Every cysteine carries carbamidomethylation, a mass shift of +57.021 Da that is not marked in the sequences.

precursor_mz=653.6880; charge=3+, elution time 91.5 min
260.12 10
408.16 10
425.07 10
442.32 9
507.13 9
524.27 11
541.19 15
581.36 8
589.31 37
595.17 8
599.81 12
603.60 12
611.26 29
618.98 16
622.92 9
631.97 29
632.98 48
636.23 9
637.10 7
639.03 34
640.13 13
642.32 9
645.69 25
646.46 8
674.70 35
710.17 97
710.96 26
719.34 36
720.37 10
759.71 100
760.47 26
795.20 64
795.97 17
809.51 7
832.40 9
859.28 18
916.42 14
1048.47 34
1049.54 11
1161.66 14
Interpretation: GANQAVAAARLGAQVFMVGK, fairly confident, 90%
Chemical formula: C85H143N27O24S; Theoretical neutral mass: 1958.0520 Da; Precursor mass error: -5.0 ppm; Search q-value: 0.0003; Taxon: Bacillus subtilis; Residues the ladder does not order: G1-A2, R10-V15, F16-K20
Peak identities:
260.12 10 none
408.16 10 none
425.07 10 b5-NH3
442.32 9 b5
507.13 9 none
524.27 11 b6-NH3
541.19 15 b6
581.36 8 y5
589.31 37 none
595.17 8 none
599.81 12 none
603.60 12 y11++
611.26 29 y18+++
618.98 16 none
622.92 9 none
631.97 29 none
632.98 48 none
636.23 9 none
637.10 7 none
639.03 34 y12++
640.13 13 none
642.32 9 none
645.69 25 none
646.46 8 none
674.70 35 y13++
710.17 97 y14++
710.96 26 none
719.34 36 none
720.37 10 none
759.71 100 y15++
760.47 26 none
795.20 64 y16++
795.97 17 none
809.51 7 none
832.40 9 none
859.28 18 y17++
916.42 14 y18++
1048.47 34 none
1049.54 11 none
1161.66 14 none

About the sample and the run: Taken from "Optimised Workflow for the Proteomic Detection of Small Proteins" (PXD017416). Sample organism: Bacillus subtilis subsp. subtilis str. 168. Sample conditions: strain: 168 trp+; material: cells; extract: Lys-C digest; method: LTQ Orbitrap Elite, CID. Frag. method: CID. Fragment tolerance: 0.5 m/z.